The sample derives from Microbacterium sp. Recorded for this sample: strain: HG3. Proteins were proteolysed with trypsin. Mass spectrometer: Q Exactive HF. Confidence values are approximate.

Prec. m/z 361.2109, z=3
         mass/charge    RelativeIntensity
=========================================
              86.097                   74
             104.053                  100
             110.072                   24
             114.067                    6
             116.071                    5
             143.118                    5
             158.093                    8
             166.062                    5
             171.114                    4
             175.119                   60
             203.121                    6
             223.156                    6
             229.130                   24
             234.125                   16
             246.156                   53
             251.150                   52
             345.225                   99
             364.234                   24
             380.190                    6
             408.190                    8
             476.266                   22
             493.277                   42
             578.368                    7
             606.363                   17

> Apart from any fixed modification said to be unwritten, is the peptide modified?
No reportable modification.

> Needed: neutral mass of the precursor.
Mass (neutral) 1080.611 Da, computed as (m/z − 1.00728) × 3.

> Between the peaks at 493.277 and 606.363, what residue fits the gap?
Here the gap is 113.086, a match for leucine or isoleucine (L/I) with its residue mass of 113.084.

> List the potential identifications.
LHLELMVAR - 99%

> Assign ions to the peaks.
immonium M 104.053
y3 345.225
immonium L/I 86.097
y1 175.119
y2 246.156
b2 251.150
b4 493.277
b3 364.234
y2-NH3 229.130
immonium H 110.072
y4 476.266
b5 606.363
y1-NH3 158.093
a5 578.368
a2 223.156
int(HLE) 380.190
int(VA-CO) 143.118
int(VA) 171.114

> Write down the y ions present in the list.
y1, y2, y3 and y4.

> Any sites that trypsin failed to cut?
No.